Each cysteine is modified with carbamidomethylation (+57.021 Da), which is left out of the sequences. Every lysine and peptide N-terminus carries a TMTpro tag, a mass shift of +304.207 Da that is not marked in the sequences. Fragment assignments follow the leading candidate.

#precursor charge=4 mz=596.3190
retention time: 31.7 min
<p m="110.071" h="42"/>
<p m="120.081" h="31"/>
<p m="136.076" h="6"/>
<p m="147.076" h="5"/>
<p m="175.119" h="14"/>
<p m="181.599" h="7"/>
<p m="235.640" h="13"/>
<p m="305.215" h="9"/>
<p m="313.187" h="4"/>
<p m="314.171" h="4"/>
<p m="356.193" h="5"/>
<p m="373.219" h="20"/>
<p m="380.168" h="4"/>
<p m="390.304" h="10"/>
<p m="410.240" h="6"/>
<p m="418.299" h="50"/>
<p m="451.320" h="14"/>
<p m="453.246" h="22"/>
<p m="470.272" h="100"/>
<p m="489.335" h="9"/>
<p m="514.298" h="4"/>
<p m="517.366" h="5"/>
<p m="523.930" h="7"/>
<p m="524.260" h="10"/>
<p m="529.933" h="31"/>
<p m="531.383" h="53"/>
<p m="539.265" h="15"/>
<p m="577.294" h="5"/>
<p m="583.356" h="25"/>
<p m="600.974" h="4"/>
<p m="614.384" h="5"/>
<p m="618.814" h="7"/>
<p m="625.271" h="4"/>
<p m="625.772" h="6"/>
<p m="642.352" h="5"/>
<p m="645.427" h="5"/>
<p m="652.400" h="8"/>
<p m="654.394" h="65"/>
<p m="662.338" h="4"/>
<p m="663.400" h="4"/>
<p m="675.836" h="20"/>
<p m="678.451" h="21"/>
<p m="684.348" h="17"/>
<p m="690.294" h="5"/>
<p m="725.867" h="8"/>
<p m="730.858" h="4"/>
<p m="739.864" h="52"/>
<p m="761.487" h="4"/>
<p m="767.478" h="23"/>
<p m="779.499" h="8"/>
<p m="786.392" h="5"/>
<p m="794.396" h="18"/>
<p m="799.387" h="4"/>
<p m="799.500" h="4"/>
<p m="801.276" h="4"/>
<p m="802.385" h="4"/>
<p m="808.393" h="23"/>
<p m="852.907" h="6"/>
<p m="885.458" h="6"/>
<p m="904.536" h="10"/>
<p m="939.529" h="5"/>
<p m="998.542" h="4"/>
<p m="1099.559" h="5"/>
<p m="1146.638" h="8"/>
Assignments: imm(H) 110.071 | imm(F) 120.081 | y1 175.119 | y4(2+) 235.640 | cleaved tag 305.215 | y3-NH3 356.193 | y3 373.219 | int. HNQ 380.168 | a1 390.304 | b1 418.299 | y4-NH3 453.246 | y4 470.272 | b2 531.383 | b10(3+) 539.265 | y5 583.356 | b7(2+) 618.814 | y11(2+) 642.352 | y6 654.394 | b8(2+) 675.836 | b3 678.451 | b9-H2O(2+) 730.858 | b9(2+) 739.864 | b4-H2O 761.487 | y7 767.478 | b4 779.499 | b10-H2O(2+) 799.387 | y13(2+) 802.385 | b10(2+) 808.393 | y14(2+) 852.907 | y8 904.536 | b5 939.529 | b6 1099.559 | y10 1146.638
Best candidate: ILFTCCHNQHLALPPTR (confidence 0.99)
Mods: only the fixed ones; Elemental formula: C99[13C]7H169N29[15N]2O27S2; Theoretical neutral mass: 2381.2421 Da; Matched intensity: 75%; Bonds covered: 15 of 16; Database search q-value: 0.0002; Protein match: 5'(3')-deoxyribonucleotidase, cytosolic type (Nt5c, Q9JM14); Neutral mass: 2381.247 Da

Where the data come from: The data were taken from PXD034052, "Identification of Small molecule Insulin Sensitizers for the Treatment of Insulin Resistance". In terms of species, the sample is from Mus musculus. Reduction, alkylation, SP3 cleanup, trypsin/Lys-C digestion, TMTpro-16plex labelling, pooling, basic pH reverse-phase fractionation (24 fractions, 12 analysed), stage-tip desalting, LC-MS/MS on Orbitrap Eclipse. Recorded for this sample: multiplex: pooled TMTpro-16plex channels of mixed experimental conditions. Proteins were proteolysed with trypsin. Mass spectrometer: Orbitrap Eclipse. Fragmentation method: HCD.